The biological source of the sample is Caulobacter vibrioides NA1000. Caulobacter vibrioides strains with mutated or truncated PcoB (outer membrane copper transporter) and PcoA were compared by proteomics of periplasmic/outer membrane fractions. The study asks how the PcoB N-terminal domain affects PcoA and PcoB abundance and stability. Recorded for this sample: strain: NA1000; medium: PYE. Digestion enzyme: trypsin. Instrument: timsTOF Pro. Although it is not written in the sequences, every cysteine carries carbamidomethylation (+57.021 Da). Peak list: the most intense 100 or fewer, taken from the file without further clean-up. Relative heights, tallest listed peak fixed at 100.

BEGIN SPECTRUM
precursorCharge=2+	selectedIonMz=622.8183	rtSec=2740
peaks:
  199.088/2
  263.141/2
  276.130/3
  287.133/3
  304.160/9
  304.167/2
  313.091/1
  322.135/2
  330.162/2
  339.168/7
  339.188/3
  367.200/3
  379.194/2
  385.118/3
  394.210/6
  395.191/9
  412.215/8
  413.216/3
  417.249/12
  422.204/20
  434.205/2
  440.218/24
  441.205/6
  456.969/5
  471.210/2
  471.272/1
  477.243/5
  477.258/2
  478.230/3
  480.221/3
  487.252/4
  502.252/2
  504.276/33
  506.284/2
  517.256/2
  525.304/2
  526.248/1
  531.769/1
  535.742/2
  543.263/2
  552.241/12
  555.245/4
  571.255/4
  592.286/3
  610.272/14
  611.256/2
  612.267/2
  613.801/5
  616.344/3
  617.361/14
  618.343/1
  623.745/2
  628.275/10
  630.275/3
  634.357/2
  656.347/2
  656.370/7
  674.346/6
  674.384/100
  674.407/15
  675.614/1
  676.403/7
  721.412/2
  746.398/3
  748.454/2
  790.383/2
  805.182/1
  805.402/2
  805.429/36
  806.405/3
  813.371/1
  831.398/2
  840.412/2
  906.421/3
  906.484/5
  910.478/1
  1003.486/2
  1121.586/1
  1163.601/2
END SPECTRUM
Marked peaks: 287.133 = y2-NH3, 304.160 = y2, 322.135 = b3-NH3, 339.168 = b3, 394.210 = y7-H2O(2+), 417.249 = y3, 422.204 = b4-H2O, 440.218 = b4, 487.252 = y4-NH3, 502.252 = y9-NH3(2+), 504.276 = y4, 543.263 = a5, 571.255 = b5, 610.272 = b6-H2O, 611.256 = b6-NH3, 617.361 = y5, 628.275 = b6, 656.370 = y6-H2O, 674.384 = y6, 805.429 = y7, 906.484 = y8, 1003.486 = y9-NH3
Top candidate: (pyro)-QLNTMGLSLER (confidence 99%)
Modifications: cyclisation to pyroglutamate on the N-terminus; Formula: C52H89N15O18S; Precursor error: -0.8 ppm; Cleavages seen: 7 of 10; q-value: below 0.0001; Protein match: Phosphoglucosamine mutase (glmM, B8GXK7); Location: 298-308